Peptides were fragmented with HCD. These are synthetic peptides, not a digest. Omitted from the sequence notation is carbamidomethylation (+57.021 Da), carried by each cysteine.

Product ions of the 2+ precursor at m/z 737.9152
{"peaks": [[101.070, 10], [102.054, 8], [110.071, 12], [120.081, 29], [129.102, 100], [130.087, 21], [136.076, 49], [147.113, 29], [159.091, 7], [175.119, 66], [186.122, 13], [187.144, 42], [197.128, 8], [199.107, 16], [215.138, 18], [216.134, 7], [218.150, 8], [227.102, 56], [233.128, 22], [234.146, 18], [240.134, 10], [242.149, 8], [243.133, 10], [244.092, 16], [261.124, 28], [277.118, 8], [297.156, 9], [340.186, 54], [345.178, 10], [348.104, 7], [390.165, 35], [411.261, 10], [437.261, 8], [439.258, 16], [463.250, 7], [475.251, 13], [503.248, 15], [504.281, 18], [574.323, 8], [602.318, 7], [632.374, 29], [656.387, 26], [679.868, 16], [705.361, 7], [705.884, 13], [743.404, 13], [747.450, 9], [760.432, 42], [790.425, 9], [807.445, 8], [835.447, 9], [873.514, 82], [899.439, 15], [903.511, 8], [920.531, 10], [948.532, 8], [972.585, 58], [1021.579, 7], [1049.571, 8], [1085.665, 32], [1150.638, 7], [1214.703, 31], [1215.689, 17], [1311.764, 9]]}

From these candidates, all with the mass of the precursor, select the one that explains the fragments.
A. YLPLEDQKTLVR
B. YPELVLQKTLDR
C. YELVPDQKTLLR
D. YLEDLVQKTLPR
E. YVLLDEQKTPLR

B fits best.

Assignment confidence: 0.99
Fragment assignments:
  101.070 immonium Q
  102.054 immonium E
  136.076 immonium Y
  175.119 y1
  187.144 TL-CO internal
  197.128 TL-H2O internal
  199.107 PE-CO internal
  215.138 TL internal
  227.102 PE internal
  233.128 a2
  242.149 LQ internal
  243.133 EL internal
  261.124 b2
  340.186 PEL internal
  390.165 b3
  437.261 y7^2+
  439.258 PELV internal
  503.248 b4
  504.281 y4
  574.323 a5
  602.318 b5
  632.374 y5
  656.387 y11^2+
  743.404 y6-NH3
  760.432 y6
  873.514 y7
  972.585 y8
  1085.665 y9
  1214.703 y10
  1311.764 y11